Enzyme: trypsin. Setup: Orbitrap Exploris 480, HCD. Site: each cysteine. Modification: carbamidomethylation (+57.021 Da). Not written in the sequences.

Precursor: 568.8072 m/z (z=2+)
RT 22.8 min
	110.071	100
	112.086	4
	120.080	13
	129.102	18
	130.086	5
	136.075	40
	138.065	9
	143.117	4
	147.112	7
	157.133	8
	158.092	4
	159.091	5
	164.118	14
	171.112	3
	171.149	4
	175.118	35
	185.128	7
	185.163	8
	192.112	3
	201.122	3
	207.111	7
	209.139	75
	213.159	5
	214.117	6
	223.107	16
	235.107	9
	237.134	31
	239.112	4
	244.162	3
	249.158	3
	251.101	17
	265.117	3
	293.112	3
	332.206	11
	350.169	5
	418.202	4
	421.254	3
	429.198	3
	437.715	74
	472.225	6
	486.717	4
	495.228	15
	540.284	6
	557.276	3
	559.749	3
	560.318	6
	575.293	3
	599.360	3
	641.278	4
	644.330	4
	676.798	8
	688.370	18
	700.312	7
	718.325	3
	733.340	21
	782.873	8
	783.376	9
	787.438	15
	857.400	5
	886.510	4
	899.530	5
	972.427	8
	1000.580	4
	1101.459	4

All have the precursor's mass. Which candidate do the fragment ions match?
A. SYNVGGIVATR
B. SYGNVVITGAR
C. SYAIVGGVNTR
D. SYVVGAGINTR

Best fit: D
Ion types: b and y; matched: 3 for A, 3 for B, 3 for C and 7 for D.

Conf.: almost certain
Peak annotations: immonium R-NH3 = 112.086, immonium Y = 136.075, y1-NH3 = 158.092, y1 = 175.118, a2 = 223.107, b2 = 251.101, b3 = 350.169, y5 = 560.318, y7 = 688.370, y8 = 787.438, y9 = 886.510